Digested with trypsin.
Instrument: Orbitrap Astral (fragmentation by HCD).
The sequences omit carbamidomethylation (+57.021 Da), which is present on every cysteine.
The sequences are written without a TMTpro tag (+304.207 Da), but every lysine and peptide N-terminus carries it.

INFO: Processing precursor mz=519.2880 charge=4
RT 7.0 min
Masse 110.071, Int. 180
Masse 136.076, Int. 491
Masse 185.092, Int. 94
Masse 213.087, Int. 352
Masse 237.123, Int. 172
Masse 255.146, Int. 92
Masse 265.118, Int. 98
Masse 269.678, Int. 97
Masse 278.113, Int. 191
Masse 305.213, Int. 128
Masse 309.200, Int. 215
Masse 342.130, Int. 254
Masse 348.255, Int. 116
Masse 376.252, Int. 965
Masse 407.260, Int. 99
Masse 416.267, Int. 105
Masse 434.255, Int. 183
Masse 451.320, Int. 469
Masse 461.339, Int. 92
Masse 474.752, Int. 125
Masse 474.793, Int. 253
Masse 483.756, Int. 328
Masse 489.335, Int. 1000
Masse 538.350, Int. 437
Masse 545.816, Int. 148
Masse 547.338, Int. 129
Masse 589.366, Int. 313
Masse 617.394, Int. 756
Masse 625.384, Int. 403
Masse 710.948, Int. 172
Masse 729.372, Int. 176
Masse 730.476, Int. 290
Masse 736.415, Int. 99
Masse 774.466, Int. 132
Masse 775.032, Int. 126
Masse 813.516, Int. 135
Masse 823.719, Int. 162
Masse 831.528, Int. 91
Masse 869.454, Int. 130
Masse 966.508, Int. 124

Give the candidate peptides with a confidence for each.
{"AIQLTYNPDESSK": "99%"}

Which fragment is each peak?
136.076 → immonium Y
185.092 → int PD-CO
213.087 → int PD
237.123 → int TY-CO
265.118 → int TY
269.678 → y_2++
278.113 → int YN
305.213 → intact tag
342.130 → int PDE
348.255 → a_1
376.252 → b_1
451.320 → y_1
461.339 → a_2
474.752 → y_6-H2O++
483.756 → y_6++
489.335 → b_2
538.350 → y_2
617.394 → b_3
625.384 → y_3
729.372 → y_10++
730.476 → b_4
736.415 → y_4-H2O
813.516 → b_5-H2O
831.528 → b_5
869.454 → y_5
966.508 → y_6

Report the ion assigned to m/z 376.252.
m/z 376.252, ion b_1, the first residue (A), charge 1+.

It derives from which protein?
Fibrinogen gamma chain (FGG, P02679), residues 89 to 101.